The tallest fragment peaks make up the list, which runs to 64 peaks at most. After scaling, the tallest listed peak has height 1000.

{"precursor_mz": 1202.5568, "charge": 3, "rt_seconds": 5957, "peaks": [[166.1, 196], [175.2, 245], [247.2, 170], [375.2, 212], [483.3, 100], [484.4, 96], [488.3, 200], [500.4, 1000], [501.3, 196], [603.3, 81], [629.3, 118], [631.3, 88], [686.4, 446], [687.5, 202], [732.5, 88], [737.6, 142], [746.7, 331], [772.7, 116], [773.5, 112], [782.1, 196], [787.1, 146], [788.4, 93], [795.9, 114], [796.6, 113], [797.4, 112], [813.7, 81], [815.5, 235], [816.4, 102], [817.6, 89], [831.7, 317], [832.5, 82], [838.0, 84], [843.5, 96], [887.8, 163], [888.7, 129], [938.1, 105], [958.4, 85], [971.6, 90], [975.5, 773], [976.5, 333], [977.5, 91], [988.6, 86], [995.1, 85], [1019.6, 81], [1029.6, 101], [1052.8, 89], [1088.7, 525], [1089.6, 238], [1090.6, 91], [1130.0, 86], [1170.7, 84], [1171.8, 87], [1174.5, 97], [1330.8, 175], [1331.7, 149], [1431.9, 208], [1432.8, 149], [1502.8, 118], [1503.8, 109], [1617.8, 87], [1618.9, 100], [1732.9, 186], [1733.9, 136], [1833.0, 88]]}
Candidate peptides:
* VM(ox)QIDTDGKDDQEVALVDDATELIC(cam)EGEPLDR (very strong)
PTMs: oxidation on M2 and carbamidomethylation on C25
Share of listed intensity explained: 70%
Backbone bonds with an ion: 19 of 31
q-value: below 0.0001
Source protein: Cell division protein CDC48AP (CDC48AP, A0A125YJG8)
Position in protein: 412-443
Precursor neutral mass: 3604.649 Da
Order not fixed by the main ion series: V1-M2, T6-E13, L16-V17, E22-L23, P29-D31
Peak assignments: y1 (175.2) | b2 (247.2) | b3 (375.2) | y4-NH3 (483.3) | b4 (488.3) | y4 (500.4) | y4 isotope (501.3) | b5 (603.3) | y5 (629.3) | y6 (686.4) | y6 isotope (687.5) | b13++ (746.7) | b14++ (795.9) | y7 (815.5) | y7 isotope (816.4) | b15++ (831.7) | y8-NH3 (958.4) | y8 (975.5) | y8 isotope (976.5) | b18++ (995.1) | b19++ (1052.8) | y9 (1088.7) | y9 isotope (1089.6) | y11 (1330.8) | y11 isotope (1331.7) | y12 (1431.9) | y12 isotope (1432.8) | y13 (1502.8) | y13 isotope (1503.8) | y14 (1617.8) | y14 isotope (1618.9) | y15 (1732.9) | y15 isotope (1733.9)

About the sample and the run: The sample was taken from Toxoplasma gondii. The protease here was trypsin. The instrument used was Orbitrap Eclipse. Fragment m/z values are accurate only to about 0.5.